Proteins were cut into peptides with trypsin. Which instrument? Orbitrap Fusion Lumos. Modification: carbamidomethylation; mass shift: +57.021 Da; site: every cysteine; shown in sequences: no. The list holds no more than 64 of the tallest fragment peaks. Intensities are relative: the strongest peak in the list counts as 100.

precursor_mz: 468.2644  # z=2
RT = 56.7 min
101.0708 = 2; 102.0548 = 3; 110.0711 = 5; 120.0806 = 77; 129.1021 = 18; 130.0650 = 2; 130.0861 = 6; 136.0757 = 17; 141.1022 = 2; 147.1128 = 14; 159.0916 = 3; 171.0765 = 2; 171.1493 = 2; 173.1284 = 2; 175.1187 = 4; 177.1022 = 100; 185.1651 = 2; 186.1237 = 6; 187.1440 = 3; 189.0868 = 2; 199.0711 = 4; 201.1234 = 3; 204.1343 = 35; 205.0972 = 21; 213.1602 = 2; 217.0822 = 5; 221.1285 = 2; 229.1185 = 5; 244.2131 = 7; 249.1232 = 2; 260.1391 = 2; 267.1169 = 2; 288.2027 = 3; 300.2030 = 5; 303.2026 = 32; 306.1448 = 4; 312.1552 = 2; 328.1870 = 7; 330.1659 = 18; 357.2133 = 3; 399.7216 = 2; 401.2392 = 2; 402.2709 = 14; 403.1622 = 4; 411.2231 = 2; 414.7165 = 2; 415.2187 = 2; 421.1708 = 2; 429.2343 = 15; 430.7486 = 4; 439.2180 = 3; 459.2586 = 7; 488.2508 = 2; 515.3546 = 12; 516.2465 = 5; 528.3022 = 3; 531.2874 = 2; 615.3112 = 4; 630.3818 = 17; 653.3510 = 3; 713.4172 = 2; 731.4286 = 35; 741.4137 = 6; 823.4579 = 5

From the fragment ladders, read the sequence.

The 2+ precursor at m/z 468.2644 corresponds to a neutral mass of 934.514 Da.

Reading the y ions from the C-terminus, with water plus a proton (19.018) as the start:
y1 147.1128: +128.0950 = K
y2 204.1343: +57.0215 = G
y3 303.2026: +99.0683 = V
y4 402.2709: +99.0683 = V
y5 515.3546: +113.0837 = L/I
y6 630.3818: +115.0272 = D
y7 731.4286: +101.0468 = T
From: last y ion; to: whole peptide (MH+); difference: 204.09 = maybe F + G; order not shown

Stepping through the b ions from the N-terminus, beginning from a proton (1.007):
b2 205.0972: +204.0899 = maybe F + G; order not shown
b3 306.1448: +101.0476 = T
b4 421.1708: +115.0260 = D

Together the steps give <gap 204.0899>TDLVVGK, with each open stretch written as its mass. Read L as L or I.

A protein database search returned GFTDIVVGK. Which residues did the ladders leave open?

204.0899 Da is GF, whose residues add up to 204.090.
Peptide mass: 934.512 Da (calculated).

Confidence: very strong
Fragment annotation: 120.08 imm. F, 129.10 y1-H2O, 130.09 y1-NH3, 147.11 y1, 177.10 a2, 185.17 internal IV-CO, 186.12 y2-H2O, 189.09 internal TD-CO, 199.07 internal TD-H2O, 201.12 internal DI-CO, 204.13 y2, 205.10 b2, 213.16 internal IV, 217.08 internal TD, 221.13 internal FT-CO, 229.12 internal DI, 249.12 internal FT, 303.20 y3, 306.14 b3, 312.16 internal TDI-H2O, 328.19 internal DIV, 330.17 internal TDI, 357.21 y7-H2O^2, 402.27 y4, 403.16 b4-H2O, 421.17 b4, 429.23 internal TDIV, 430.75 y8-H2O^2, 459.26 parent-H2O^2, 515.35 y5, 516.25 b5-H2O, 615.31 b6-H2O, 630.38 y6, 713.42 y7-H2O, 731.43 y7